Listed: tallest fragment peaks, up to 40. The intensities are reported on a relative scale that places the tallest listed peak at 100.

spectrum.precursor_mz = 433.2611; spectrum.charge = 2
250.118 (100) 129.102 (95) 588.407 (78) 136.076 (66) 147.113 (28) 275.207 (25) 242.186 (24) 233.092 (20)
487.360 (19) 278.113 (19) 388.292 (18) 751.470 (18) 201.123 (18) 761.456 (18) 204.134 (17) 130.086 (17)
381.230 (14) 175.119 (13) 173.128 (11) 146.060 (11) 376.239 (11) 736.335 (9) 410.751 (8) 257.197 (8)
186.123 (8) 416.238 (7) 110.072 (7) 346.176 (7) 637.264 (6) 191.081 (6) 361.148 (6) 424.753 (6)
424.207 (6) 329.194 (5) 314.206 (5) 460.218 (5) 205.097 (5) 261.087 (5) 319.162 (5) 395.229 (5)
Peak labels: y1 = 147.113, y2 = 275.207, y3 = 388.292, y4 = 487.360, y5 = 588.407, y6 = 751.470, y6 2+ = 376.239, b2 = 278.113, y1-H2O = 129.102, y1-NH3 = 130.086, y2-H2O = 257.197, b2-NH3 = 261.087, b3-H2O = 361.148, b4-H2O = 460.218, a2 = 250.118, int(TV-CO) = 173.128, int(TV) = 201.123, int(IK) = 242.186, int(TVI) = 314.206, Y immonium = 136.076
Potential peptides:
1. NYTVIKK - 99%
PTMs: none; Chemical formula: C40H68N10O11; Calculated monoisotopic mass: 864.5069 Da; Explained intensity: 76%; Bond coverage: 6 of 6; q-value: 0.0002; Species: Marchantia polymorpha; Stretches of unproven order: none

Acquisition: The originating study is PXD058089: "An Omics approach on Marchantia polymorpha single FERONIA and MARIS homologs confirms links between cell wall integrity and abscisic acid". This one is from Marchantia polymorpha. Experimental condition: run type: fraction series; material: thallus with rhizoids; pooled conditions: Tak-1, Tak-2, Mpfer-1, Mpmri-1; extract: strong cation exchange fractionation; fraction: SCX fraction 8. Proteolysis: trypsin. The spectra come from Q Exactive Plus, and fragmentation was by HCD.